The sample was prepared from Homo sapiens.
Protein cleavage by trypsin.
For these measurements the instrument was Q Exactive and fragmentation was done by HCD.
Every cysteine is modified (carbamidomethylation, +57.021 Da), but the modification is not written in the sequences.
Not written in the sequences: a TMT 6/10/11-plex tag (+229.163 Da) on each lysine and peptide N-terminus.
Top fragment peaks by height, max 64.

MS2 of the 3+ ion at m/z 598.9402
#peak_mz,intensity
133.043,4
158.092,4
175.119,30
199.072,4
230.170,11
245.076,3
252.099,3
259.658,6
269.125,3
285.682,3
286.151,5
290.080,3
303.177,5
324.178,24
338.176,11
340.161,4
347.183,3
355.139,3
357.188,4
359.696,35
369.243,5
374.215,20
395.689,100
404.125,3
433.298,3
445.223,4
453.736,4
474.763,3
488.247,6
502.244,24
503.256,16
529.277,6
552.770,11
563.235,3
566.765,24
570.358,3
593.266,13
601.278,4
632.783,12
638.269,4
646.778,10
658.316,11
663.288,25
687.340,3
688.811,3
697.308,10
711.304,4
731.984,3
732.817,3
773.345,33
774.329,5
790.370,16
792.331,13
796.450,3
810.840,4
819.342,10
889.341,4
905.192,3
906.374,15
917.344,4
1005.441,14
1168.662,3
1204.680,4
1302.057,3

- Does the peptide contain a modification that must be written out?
  Modifications to report: none.

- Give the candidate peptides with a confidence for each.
  RCEDVNECEAQR
Posterior probability: 99%
Other contenders: none

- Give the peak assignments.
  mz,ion
175.119,y1
303.177,y2
374.215,y3
503.256,y4
663.288,y5
792.331,y6
906.374,y7
1005.441,y8
338.176,b3(2+)
790.370,b4
395.689,b4(2+)
445.223,b5(2+)
502.244,b6(2+)
566.765,b7(2+)
646.778,b8(2+)
711.304,b9(2+)
158.092,y1-NH3
286.151,y2-NH3
357.188,y3-NH3
889.341,y7-NH3
529.277,b2-NH3
658.316,b3-NH3
773.345,b4-NH3
638.269,b8-NH3(2+)
593.266,parent-NH3(3+)
245.076,int ED
290.080,int CE
404.125,int NEC
133.043,immonium C(cam)
230.170,whole tag

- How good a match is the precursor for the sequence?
  The calculated m/z is 598.9402, so the error is 0.0 ppm.

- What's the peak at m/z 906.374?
  The peak at m/z 906.374 belongs to y7, i.e. the last 7 residues (NECEAQR), charge 1+.

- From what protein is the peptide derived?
  Fibulin-2 (FBLN2, P98095), residues 940 to 951.

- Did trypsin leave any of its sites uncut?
  No cut occurred after R1, so the count is 1.